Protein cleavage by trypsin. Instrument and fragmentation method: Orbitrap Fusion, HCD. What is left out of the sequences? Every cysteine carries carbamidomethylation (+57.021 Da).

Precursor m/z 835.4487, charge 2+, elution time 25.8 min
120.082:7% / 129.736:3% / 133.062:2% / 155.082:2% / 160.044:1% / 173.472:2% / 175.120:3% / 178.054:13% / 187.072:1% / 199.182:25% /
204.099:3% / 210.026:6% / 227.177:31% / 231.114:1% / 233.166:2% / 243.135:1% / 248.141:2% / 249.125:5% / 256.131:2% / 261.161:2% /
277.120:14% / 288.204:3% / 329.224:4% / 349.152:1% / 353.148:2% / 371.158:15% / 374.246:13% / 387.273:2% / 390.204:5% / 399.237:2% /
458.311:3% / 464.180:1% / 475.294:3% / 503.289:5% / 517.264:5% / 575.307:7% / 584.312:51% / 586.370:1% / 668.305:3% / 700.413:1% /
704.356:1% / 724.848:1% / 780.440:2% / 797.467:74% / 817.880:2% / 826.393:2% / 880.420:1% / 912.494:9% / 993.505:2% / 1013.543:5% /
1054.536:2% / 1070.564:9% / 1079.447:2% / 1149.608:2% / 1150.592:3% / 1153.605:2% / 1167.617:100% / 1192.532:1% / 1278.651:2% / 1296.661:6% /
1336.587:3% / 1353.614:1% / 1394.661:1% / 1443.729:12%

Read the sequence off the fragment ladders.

Precursor m/z 835.4487 at 2+ works out to 1668.883 Da neutral mass.

In the y series, reading runs from the C-terminus and begins at water plus a proton (19.018):
y1 175.120: +156.102 = R
y2 288.204: +113.084 = L/I
y3 387.273: +99.069 = V
y4 458.311: +71.038 = A
y5 586.370: +128.059 = Q
y6 700.413: +114.043 = N
y7 797.467: +97.054 = P
y8 912.494: +115.027 = D
y9 1013.543: +101.049 = T
y10 1070.564: +57.021 = G
y11 1167.617: +97.053 = P
y12 1296.661: +129.044 = E
y13 1443.729: +147.068 = F
Subtracting the last y ion from MH+: 226.16 = tentatively L/I + L/I

From a start of one proton (1.007), the b ions read from the N-terminal end:
b2 227.177: +226.170 = tentatively L/I + L/I
b3 374.246: +147.069 = F
b4 503.289: +129.043 = E

The steps fix [226.170 Da]FEPGTDPNQAVLR, where a mass stands for residues that they leave open. Mass does not tell L from I, so L stands for either.

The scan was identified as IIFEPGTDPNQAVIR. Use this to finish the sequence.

Gap 226.170 -> II (226.168)
The whole peptide comes to 1668.884 Da, against 1668.883 measured.

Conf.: 99%
Interpreted peaks: 175.120 = y1, 288.204 = y2, 387.273 = y3, 458.311 = y4, 586.370 = y5, 700.413 = y6, 797.467 = y7, 399.237 = y7^2+, 912.494 = y8, 1013.543 = y9, 1070.564 = y10, 1167.617 = y11, 584.312 = y11^2+, 1296.661 = y12, 1443.729 = y13, 227.177 = b2, 374.246 = b3, 503.289 = b4, 780.440 = y7-NH3, 1149.608 = y11-H2O, 1150.592 = y11-NH3, 575.307 = y11-H2O^2+, 1278.651 = y12-H2O, 199.182 = a2, 475.294 = a4, 155.082 = int(PG), 233.166 = int(IF-CO), 249.125 = int(FE-CO), 256.131 = int(PGT), 261.161 = int(IF), 277.120 = int(FE), 371.158 = int(PGTD), 390.204 = int(IFE), 120.082 = imm(F)